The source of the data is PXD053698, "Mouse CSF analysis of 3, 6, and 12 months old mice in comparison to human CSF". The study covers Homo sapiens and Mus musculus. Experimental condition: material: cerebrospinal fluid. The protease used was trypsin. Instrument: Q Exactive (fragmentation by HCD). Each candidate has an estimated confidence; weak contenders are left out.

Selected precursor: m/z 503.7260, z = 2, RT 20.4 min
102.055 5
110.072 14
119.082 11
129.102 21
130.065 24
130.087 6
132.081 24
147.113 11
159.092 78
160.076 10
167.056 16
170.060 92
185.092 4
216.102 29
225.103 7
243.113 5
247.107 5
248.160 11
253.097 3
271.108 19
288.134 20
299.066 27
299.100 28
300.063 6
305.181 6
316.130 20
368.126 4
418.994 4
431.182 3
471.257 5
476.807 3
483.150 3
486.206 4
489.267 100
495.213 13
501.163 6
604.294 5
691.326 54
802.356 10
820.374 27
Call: WESDPSGTK
Estimated confidence: confident, 99%
Also possible: n/a
Formula: C43H63N11O17
Theoretical neutral mass: 1005.4403 Da
Explained intensity: 53%
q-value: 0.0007
Protein's organism: Mus musculus
Measured neutral mass: 1005.437 Da
Fragment assignments: y_5 = 489.267, imm. W = 159.092, y_7 = 691.326, y_8 = 820.374, y_1-H2O = 129.102, b_2 = 316.130, a_2 = 288.134, p-NH3²⁺ = 495.213, y_1 = 147.113, y_2 = 248.160, y_8-H2O = 802.356, y_3 = 305.181, y_1-NH3 = 130.087, y_5-H2O = 471.257, y_6 = 604.294, imm. E = 102.055, int. PS = 185.092